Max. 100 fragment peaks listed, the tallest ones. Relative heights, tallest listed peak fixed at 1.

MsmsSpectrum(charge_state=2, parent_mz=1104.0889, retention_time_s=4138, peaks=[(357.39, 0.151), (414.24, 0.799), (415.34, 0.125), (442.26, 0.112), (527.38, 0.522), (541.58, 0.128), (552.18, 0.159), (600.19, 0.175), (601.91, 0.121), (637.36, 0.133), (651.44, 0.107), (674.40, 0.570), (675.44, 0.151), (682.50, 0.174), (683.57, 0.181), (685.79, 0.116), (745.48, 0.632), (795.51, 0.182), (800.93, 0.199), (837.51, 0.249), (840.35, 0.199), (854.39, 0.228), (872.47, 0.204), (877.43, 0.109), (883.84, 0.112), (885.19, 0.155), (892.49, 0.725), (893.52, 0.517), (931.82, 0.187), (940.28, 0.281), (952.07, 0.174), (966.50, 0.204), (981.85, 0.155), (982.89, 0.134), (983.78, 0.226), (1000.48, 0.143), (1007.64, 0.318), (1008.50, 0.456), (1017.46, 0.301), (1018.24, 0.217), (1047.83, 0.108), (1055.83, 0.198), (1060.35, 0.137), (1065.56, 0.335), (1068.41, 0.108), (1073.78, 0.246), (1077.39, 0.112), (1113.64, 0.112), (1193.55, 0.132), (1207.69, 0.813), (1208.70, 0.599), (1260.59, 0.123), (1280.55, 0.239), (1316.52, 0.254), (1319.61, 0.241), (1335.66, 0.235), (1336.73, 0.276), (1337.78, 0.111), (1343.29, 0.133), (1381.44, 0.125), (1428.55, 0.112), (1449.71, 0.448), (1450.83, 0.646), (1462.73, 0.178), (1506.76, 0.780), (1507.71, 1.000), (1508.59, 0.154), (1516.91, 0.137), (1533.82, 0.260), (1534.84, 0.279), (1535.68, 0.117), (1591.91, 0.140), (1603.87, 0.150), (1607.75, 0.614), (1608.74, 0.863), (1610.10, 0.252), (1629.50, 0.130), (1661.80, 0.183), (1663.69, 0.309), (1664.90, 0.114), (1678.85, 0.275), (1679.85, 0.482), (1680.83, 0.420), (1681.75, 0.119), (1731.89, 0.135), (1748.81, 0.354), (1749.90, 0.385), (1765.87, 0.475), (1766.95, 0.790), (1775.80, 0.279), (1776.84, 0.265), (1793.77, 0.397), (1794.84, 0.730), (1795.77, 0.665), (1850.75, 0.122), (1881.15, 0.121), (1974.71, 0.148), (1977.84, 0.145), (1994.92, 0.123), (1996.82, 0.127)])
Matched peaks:
414.24  y4
415.34  y4 isotope
442.26  b5
527.38  y5
600.19  b7
674.40  y6
675.44  y6 isotope
745.48  y7
854.39  b10-H2O
872.47  b10
892.49  y8
893.52  y8 isotope
1000.48  b11
1007.64  y9
1113.64  b12
1207.69  y11
1208.70  y11 isotope
1335.66  y12
1449.71  y13
1462.73  b15
1506.76  y14
1533.82  b16
1534.84  b16 isotope
1607.75  y15
1661.80  y16-NH3
1678.85  y16
1765.87  y17
1775.80  b18-H2O
1793.77  b18
Assignment: GVTAISATGNQISDFAFLGPLK
Conf.: 99%
Modifications: none
Matched intensity: 40%
Bond coverage: 14 of 21
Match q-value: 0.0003
Source protein: MEX67-like NTF2-like domain-containing protein (TCDM_04475, V5BQG4)
Protein positions: 167-188
Taxon: Trypanosoma cruzi
Order not fixed by the main ion series: G1-I5, G19-K22

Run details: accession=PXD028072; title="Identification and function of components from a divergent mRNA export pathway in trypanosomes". Taxonomy: Trypanosoma cruzi Dm28c. The proteins underwent trypsin digestion. Mass spectrometer: LTQ Orbitrap XL ETD. The fragment scans are low resolution (about ±0.5 m/z).